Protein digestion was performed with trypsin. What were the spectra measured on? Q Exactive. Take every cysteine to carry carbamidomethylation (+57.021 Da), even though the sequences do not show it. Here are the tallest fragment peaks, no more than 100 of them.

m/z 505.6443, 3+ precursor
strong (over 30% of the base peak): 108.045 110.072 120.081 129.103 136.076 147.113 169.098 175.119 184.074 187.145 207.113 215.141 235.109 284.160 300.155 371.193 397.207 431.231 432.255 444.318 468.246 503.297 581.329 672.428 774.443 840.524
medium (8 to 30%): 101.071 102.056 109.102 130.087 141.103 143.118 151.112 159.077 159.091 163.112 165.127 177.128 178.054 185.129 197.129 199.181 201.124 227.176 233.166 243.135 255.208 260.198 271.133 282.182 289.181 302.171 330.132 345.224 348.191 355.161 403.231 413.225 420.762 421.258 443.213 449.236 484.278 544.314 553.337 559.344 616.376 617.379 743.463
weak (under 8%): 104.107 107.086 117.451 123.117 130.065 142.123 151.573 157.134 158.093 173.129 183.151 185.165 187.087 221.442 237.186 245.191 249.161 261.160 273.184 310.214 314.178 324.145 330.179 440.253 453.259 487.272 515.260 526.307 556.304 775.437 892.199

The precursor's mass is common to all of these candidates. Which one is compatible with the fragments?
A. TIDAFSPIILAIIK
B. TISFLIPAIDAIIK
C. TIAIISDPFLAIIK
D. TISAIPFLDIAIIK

B

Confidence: high
What each peak is:
147.11: y_1 +K
260.20: y_2 +I
187.15: y_3^2+ +I
444.32: y_4 +A
559.34: y_5 +D
672.43: y_6 +I
743.46: y_7 +A
840.52: y_8 +P
420.76: y_8^2+
215.14: b_2 +TI
302.17: b_3 +S
449.24: b_4 +F
129.10: y_1-H2O
130.09: y_1-NH3
197.13: b_2-H2O
284.16: b_3-H2O
431.23: b_4-H2O
544.31: b_5-H2O
282.18: internal IPA
300.16: internal AID
330.18: internal ISF-H2O
348.19: internal ISF
371.19: internal AIDA
397.21: internal PAID
468.25: internal PAIDA
581.33: internal PAIDAI
120.08: imm F